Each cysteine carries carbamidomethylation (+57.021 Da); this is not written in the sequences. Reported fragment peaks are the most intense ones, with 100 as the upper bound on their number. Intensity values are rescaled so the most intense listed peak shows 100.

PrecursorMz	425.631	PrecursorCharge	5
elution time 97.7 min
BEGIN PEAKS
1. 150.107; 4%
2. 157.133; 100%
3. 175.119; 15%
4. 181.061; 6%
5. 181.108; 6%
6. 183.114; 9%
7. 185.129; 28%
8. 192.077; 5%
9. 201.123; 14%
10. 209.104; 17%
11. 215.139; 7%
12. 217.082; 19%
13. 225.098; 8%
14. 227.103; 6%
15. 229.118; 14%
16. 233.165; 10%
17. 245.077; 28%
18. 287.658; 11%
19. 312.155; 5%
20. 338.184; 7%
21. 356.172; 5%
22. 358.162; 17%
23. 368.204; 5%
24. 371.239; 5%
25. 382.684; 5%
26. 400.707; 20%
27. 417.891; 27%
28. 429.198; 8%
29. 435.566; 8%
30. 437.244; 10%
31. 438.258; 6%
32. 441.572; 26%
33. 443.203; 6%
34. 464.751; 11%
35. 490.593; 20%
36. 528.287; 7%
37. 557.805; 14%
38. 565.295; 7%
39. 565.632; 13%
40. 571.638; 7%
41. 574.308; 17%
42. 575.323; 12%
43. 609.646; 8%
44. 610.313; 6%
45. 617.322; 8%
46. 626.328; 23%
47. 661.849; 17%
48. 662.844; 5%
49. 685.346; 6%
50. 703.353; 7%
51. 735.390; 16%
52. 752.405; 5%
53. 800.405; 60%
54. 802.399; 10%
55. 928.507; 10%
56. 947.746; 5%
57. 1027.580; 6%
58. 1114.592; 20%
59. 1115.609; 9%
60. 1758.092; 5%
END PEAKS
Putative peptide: AILDELFAHSVKPEHVYR
Confidence in the match: 99%
Modified residues: none
Elemental formula: C98H150N26O27
Theoretical neutral mass: 2123.1164 Da
Backbone bonds with an ion: 15 of 17
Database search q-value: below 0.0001
Protein match: Taurine dioxygenase (TauD/TfdA family) (tauD, Q1LFS3)
Species: Cupriavidus metallidurans
Assigned peaks:
- a_2+, 157.133
- y_1+, 175.119
- internal-AH-CO, 181.108
- b_2+, 185.129
- internal-LD-CO, 201.123
- internal-AH, 209.104
- internal-DE-CO, 217.082
- internal-HS, 225.098
- internal-PE, 227.103
- internal-LD, 229.118
- internal-DE, 245.077
- y_4++, 287.658
- y_2+, 338.184
- internal-FAH, 356.172
- internal-LDE, 358.162
- y_6++, 400.707
- y_10+++, 417.891
- y_3+, 437.244
- y_11+++, 441.572
- internal-FAHS, 443.203
- y_7++, 464.751
- y_12+++, 490.593
- y_13+++, 528.287
- y_9++, 557.805
- y_4+, 574.308
- y_15+++, 609.646
- y_10-H2O++, 617.322
- y_10++, 626.328
- y_11++, 661.849
- y_5-H2O+, 685.346
- y_5+, 703.353
- y_12++, 735.390
- y_6+, 800.405
- y_7+, 928.507
- y_8+, 1027.580
- y_9+, 1114.592

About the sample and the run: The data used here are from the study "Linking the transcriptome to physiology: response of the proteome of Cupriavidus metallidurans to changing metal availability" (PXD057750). Species: Cupriavidus metallidurans CH34. Digested with trypsin. Spectra from Orbitrap Exploris 480, fragmentation method HCD.